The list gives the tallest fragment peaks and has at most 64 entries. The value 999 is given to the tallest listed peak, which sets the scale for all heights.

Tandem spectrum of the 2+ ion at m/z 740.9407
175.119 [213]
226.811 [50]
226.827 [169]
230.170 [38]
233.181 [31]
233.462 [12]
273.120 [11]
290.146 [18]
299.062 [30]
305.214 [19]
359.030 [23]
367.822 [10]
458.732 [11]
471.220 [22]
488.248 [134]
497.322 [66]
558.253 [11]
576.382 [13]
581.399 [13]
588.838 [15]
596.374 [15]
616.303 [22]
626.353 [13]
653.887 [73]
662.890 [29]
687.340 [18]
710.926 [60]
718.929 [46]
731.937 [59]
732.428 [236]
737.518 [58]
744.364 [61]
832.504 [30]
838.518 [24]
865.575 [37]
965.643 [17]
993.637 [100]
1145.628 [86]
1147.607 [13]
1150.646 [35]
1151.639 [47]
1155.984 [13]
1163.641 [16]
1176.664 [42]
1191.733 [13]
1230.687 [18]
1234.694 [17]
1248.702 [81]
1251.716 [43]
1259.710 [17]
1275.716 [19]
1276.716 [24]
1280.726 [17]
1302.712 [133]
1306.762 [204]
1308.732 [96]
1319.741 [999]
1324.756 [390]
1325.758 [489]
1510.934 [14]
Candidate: (tmtpro)-K(tmtpro)GAQPTDR
Conf.: 0.99
Alternative assignments: none close
Calculated mass: 1479.8655 Da | Precursor error: +0.9 ppm | Matched intensity: 30% | Cleavages seen: 6 of 7 | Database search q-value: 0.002 | Residues the ladder does not order: P5-T6
Identified fragments: 175.119 y1 | 273.120 y2-NH3 | 290.146 y2 | 305.214 tag ion | 471.220 y4-NH3 | 488.248 y4 | 497.322 b4(2+) | 596.374 b6(2+) | 616.303 y5 | 653.887 b7(2+) | 687.340 y6 | 731.937 prec-H2O(2+) | 732.428 prec-NH3(2+) | 737.518 b1 | 744.364 y7 | 865.575 b3 | 965.643 a4 | 993.637 b4 | 1191.733 b6 | 1306.762 b7

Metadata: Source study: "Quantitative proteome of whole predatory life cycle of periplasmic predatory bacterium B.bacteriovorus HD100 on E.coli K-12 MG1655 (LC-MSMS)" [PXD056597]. Sample source (organism): Bdellovibrio bacteriovorus HD100. Sample details: strain: HD100 and K-12 MG1655; material: cell pellet; genotype: wild type; medium: Ca/HEPES buffer. Protease used: trypsin. Spectra from Orbitrap Fusion Lumos.